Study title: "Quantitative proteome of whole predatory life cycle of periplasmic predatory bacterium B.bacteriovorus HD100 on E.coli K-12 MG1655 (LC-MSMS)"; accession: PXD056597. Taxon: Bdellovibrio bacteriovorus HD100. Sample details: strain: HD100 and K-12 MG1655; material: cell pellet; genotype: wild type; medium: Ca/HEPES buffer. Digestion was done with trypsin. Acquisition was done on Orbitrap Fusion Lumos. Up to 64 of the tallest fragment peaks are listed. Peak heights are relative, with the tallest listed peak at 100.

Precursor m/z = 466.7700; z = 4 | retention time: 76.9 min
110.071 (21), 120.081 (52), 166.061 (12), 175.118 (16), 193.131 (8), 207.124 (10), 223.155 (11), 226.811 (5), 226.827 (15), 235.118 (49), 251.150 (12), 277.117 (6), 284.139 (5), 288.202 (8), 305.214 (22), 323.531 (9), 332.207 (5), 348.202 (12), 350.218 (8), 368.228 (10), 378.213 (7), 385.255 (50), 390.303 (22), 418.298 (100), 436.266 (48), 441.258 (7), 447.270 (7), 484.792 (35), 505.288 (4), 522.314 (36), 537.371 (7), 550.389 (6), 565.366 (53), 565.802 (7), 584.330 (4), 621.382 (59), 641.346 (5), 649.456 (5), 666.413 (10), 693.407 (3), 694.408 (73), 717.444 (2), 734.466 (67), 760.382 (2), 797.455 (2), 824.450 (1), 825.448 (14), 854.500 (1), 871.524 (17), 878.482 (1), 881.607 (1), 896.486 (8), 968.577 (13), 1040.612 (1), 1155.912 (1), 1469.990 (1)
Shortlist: {"[TMTpro]-LFEMAPHLVHPLR": "99%"}
Mods: a TMTpro tag on the N-terminus | Molecular formula: C81[13C]7H139N21[15N]2O19S | Calculated monoisotopic mass: 1863.0514 Da | Precursor mass error: -0.3 ppm | Intensity explained: 92% | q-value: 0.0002 | Taxon: Bdellovibrio bacteriovorus | Observed mass: 1863.051 Da
Peak annotations: 418.298 b1, 694.408 b3, 734.466 y6, 621.382 y5, 565.366 b2, 120.081 Imm-F, 385.255 y3, 235.118 int PH, 436.266 y7++, 522.314 y4, 484.792 y8++, 390.303 a1, 305.214 cleaved tag, 110.071 Imm-H, 871.524 y7, 175.118 y1, 825.448 b4, 968.577 y8, 251.150 int HL, 348.202 int PHL, 223.155 int HL-CO, 666.413 a3, 207.124 int PH-CO, 368.228 y3-NH3, 323.531 y8+++, 896.486 b5, 350.218 int HLV, 288.202 y2, 193.131 y3++, 537.371 a2, 565.802 b7++, 447.270 int PHLV, 277.117 int FE, 641.346 y11-H2O++, 584.330 int PHLVH, 505.288 y4-NH3, 797.455 a4, 717.444 y6-NH3, 854.500 y7-NH3, 878.482 b5-H2O